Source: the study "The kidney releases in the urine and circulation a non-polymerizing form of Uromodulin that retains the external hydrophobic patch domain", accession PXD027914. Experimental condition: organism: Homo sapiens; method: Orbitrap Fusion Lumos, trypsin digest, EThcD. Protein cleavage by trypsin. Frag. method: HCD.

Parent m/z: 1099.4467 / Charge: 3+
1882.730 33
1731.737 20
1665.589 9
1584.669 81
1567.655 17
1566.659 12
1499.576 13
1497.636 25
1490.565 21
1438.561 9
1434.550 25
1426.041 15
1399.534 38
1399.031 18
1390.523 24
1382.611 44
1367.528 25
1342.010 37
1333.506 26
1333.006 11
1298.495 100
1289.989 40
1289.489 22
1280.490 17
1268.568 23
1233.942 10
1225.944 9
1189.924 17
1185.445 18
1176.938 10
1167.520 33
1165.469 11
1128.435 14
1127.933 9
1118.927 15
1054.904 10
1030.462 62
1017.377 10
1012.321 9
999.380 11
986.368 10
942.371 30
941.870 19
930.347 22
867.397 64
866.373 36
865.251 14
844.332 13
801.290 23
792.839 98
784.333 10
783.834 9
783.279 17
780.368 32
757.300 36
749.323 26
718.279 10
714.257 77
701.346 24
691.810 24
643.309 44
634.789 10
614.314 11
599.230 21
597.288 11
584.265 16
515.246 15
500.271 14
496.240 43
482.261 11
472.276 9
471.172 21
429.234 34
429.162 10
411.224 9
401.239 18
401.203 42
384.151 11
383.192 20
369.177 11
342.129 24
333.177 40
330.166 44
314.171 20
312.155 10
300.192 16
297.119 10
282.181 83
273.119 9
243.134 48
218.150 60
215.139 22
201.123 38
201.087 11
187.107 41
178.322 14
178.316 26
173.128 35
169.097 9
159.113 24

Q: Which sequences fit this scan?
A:
#1 VSLEANSPEDEQDC[Trioxidation]FSDNTHYSHFYDAK (90%)

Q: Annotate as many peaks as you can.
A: [(159.113, "a2"), (169.097, "b2-H2O"), (187.107, "b2"), (201.087, "internal EA"), (201.123, "y2-NH3"), (215.139, "internal LE-CO"), (218.150, "y2"), (243.134, "internal LE"), (273.119, "internal ANS"), (282.181, "b3-H2O"), (300.192, "b3"), (312.155, "internal SLE-H2O"), (314.171, "internal LEA"), (330.166, "internal SLE"), (333.177, "y3"), (342.129, "internal PED"), (401.203, "internal SLEA"), (401.239, "a4"), (411.224, "b4-H2O"), (429.162, "internal SPED"), (429.234, "b4"), (471.172, "internal PEDE"), (472.276, "a5"), (482.261, "b5-H2O"), (496.240, "y4"), (500.271, "b5"), (584.265, "y9^2"), (597.288, "b6-NH3"), (599.230, "internal PEDEQ"), (614.314, "b6"), (634.789, "y10^2"), (643.309, "y5"), (691.810, "y11^2"), (701.346, "b7"), (714.257, "internal PEDEQD"), (749.323, "y12^2"), (780.368, "y6"), (783.834, "y13-H2O^2"), (784.333, "y13-H2O^2+i"), (792.839, "y13^2"), (866.373, "y14^2"), (867.397, "y7"), (941.870, "y15^2"), (942.371, "y15^2+i"), (999.380, "y16^2"), (1030.462, "y8"), (1054.904, "y17-NH3^2"), (1118.927, "y18-H2O^2"), (1127.933, "y18^2"), (1128.435, "y18^2+i"), (1167.520, "y9"), (1176.938, "y19-NH3^2"), (1185.445, "y19^2"), (1268.568, "y10"), (1289.489, "y21-H2O^2"), (1289.989, "y21-NH3^2"), (1298.495, "y21^2"), (1333.006, "y22-H2O^2"), (1333.506, "y22-NH3^2"), (1342.010, "y22^2"), (1382.611, "y11"), (1390.523, "y23-NH3^2"), (1399.031, "y23^2"), (1399.534, "y23^2+i"), (1426.041, "y24-NH3^2"), (1434.550, "y24^2"), (1490.565, "y25-NH3^2"), (1497.636, "y12"), (1566.659, "y13-H2O"), (1567.655, "y13-NH3"), (1584.669, "y13"), (1731.737, "y14"), (1882.730, "y15")]

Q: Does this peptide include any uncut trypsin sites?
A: No, none.

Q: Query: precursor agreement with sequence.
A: The deviation from the calculated m/z of 1099.4459 is +0.7 ppm.